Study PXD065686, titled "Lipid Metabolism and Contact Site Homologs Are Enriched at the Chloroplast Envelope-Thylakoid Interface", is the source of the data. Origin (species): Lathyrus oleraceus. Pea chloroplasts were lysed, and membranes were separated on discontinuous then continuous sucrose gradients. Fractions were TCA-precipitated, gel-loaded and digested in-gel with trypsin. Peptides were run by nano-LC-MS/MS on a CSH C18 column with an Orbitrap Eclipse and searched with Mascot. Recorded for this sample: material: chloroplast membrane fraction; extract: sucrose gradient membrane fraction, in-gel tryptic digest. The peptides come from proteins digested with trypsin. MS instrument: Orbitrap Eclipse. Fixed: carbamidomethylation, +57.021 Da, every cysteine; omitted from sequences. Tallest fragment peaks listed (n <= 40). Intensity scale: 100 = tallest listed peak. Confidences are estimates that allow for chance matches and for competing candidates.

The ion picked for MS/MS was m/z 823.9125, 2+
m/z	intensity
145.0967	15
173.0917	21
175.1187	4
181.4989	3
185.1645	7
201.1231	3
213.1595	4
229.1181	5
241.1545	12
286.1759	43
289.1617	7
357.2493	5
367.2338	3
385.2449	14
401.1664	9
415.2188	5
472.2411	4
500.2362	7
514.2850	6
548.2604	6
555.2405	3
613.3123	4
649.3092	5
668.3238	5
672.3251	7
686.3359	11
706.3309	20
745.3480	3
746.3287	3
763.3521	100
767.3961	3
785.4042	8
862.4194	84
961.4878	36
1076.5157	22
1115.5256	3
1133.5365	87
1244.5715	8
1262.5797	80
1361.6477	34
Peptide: TAIVEGDVVGGTCVNR (confidence 0.99)
Mods: only the fixed ones; Molecular formula: C67H115N21O25S; Monoisotopic mass: 1645.8094 Da; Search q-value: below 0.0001; Precursor neutral mass: 1645.810 Da
Annotation:
145.0967	15	a2
173.0917	21	b2
175.1187	4	y1
181.4989	3	unassigned
185.1645	7	internal-IV-CO
201.1231	3	internal-VE-CO
213.1595	4	internal-IV
229.1181	5	internal-VE
241.1545	12	unassigned
286.1759	43	b3
289.1617	7	y2
357.2493	5	a4
367.2338	3	b4-H2O
385.2449	14	b4
401.1664	9	internal-VEGD
415.2188	5	unassigned
472.2411	4	y9-H2O^2
500.2362	7	unassigned
514.2850	6	b5
548.2604	6	y4
555.2405	3	unassigned
613.3123	4	unassigned
649.3092	5	y5
668.3238	5	b7-H2O
672.3251	7	y13-H2O^2
686.3359	11	b7
706.3309	20	y6
745.3480	3	y7-H2O
746.3287	3	y7-NH3
763.3521	100	y7
767.3961	3	b8-H2O
785.4042	8	b8
862.4194	84	y8
961.4878	36	y9
1076.5157	22	y10
1115.5256	3	y11-H2O
1133.5365	87	y11
1244.5715	8	y12-H2O
1262.5797	80	y12
1361.6477	34	y13